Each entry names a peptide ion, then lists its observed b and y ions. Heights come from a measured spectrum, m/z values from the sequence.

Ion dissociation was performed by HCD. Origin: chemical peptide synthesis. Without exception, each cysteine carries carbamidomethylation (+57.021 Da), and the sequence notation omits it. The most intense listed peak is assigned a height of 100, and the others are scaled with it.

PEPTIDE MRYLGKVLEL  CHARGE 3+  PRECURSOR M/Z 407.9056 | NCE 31
132.102: 100 y1
261.145: 13 y2
288.149: 37 b2
424.744: 21 b7^2
451.212: 27 b3
467.784: 22 y8^2
481.286: 16 b8^2
564.296: 16 b4
621.318: 43 b5
749.413: 56 b6

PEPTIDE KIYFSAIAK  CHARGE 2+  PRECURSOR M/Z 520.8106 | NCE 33
147.113: 39 y1
218.150: 58 y2
242.186: 17 b2
331.234: 26 y3
400.221: 1 y7^2
402.271: 14 y4
405.250: 6 b3
489.303: 29 y5
552.318: 2 b4
636.372: 30 y6
639.350: 2 b5
710.387: 16 b6
799.435: 100 y7
823.471: 7 b7
894.508: 3 b8
912.519: 31 y8

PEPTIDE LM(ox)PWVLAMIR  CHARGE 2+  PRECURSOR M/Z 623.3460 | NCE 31
175.119: 3 y1
261.127: 14 b2
288.203: 1 y2
419.243: 2 y3
490.281: 6 y4
493.286: 23 y8^2
566.804: 1 y9^2
603.365: 15 y5
643.327: 1 b5
702.433: 22 y6
888.512: 8 y7
985.565: 100 y8

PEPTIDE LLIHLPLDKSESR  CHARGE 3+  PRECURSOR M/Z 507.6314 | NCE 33
175.119: 6 y1
227.175: 35 b2
239.616: 1 y4^2
262.151: 22 y2
303.664: 8 y5^2
340.259: 1 b3
344.231: 2 b6^2
361.177: 5 y6^2
391.194: 8 y3
417.719: 3 y7^2
466.246: 42 y8^2
477.318: 19 b4
478.226: 45 y4
522.788: 32 y9^2
565.850: 1 b10^2
590.402: 15 b5
591.317: 32 y10^2
606.321: 22 y5
647.859: 24 y11^2
687.455: 3 b6
704.401: 9 y12^2
721.348: 19 y6
800.539: 2 b7
834.432: 7 y7
931.484: 100 y8
1044.568: 17 y9
1181.627: 1 y10

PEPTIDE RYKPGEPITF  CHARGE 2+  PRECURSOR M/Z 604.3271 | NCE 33
166.086: 22 y1
267.134: 59 y2
320.172: 6 b2
366.195: 24 b6^2
380.218: 2 y3
414.722: 83 b7^2
448.267: 30 b3
471.264: 68 b8^2
477.271: 16 y4
521.788: 25 b9^2
545.319: 5 b4
602.341: 9 b5
731.383: 100 b6
760.388: 7 y7
828.436: 5 b7
941.520: 37 b8
1042.568: 3 b9

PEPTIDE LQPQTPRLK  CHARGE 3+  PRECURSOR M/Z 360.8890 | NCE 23
147.113: 2 y1
242.150: 17 b2
260.197: 1 y2
307.703: 1 y5^2
371.732: 1 y6^2
420.259: 100 y7^2
484.288: 2 y8^2
513.351: 5 y4
614.398: 9 y5
742.457: 3 y6